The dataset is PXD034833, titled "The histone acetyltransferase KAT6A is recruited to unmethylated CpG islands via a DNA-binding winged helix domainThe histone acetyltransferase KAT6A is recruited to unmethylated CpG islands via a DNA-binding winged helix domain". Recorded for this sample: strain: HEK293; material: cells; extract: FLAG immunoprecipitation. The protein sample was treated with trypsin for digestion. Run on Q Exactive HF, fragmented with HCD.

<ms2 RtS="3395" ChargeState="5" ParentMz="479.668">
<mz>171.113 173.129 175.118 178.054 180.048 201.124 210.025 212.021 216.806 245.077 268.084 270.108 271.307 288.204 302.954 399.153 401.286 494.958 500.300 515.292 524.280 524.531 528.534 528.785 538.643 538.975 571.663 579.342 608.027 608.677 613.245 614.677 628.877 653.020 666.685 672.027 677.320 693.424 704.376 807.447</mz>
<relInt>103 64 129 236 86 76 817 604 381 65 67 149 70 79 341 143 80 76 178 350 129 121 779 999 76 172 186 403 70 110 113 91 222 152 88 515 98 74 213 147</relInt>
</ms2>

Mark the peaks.
y1 +R	175.12
y2 +L	288.20
y3 +L	401.29
y10^2	515.29
y11^2 +K	579.34
y12^2 +V	628.88
y14^3 +NK	500.30
y15^2 +D	807.45
y15^3	538.64
y16^3 +V	571.66
y17^3 +E	614.68
y18^3 +D	653.02
y19^3 +G	672.03
y20^3 +P	704.38
b2 +LG	171.11
internal PGD	270.11
internal PGDE	399.15
internal PGDEVD	613.25

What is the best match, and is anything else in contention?
LGLPGDEVDNKVKGAAGRTDLLR
Confidence: high

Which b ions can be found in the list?
b2.

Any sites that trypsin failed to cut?
Yes; the enzyme missed 3, after K11, K13 and R18.

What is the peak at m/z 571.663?
The peak at m/z 571.663 comes from y16^3, that is, the last 16 residues (VDNKVKGAAGRTDLLR), charge 3+.